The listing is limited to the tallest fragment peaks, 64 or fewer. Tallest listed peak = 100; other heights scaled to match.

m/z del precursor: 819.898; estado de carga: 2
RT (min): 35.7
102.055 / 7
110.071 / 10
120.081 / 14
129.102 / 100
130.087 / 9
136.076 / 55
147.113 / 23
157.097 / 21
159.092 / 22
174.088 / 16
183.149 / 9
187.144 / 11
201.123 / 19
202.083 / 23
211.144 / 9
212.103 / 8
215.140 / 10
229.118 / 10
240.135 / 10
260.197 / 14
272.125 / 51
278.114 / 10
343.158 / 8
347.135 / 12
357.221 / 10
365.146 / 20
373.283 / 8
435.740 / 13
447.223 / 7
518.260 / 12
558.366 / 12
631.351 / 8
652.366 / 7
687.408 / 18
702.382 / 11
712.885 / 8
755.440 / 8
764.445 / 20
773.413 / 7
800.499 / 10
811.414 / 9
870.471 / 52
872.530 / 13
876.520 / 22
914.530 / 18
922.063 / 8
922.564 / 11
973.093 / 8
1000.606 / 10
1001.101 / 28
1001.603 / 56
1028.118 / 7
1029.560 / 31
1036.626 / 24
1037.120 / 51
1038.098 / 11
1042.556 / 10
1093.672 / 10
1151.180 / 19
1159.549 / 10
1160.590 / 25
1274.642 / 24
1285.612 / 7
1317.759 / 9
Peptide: NSYNMDNLENALLK
How sure: 99%
Modifications: none
Chemical formula: C69H111N19O25S
Theoretical neutral mass: 1637.7719 Da
Intensity explained: 38%
Bonds covered: 11 of 13
Protein's organism: Methanococcus maripaludis
Residues whose order the peaks leave open: N1-S2, N10-A11
Explained peaks: 147.113 -> y1 +K; 260.197 -> y2 +L; 373.283 -> y3 +L; 558.366 -> y5 +NA; 687.408 -> y6 +E; 800.499 -> y7 +L; 914.530 -> y8 +N; 1029.560 -> y9 +D; 1160.590 -> y10 +M; 1274.642 -> y11 +N; 202.083 -> b2 +NS; 365.146 -> b3 +Y; 129.102 -> y1-18; 130.087 -> y1-17; 347.135 -> b3-18; 174.088 -> a2; 102.055 -> immonium E; 136.076 -> immonium Y

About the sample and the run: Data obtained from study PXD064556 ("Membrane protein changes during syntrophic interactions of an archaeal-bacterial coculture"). Species listed for the study: Nitratidesulfovibrio vulgaris str. Hildenborough and Methanococcus maripaludis S2. Conditions of this sample: treatment: monoculture; material: whole cells; medium: CCMA medium, anaerobic, 37 °C; time: stationary phase. Protein cleavage by trypsin. Mass spectrometer Orbitrap Exploris 480, fragmentation HCD.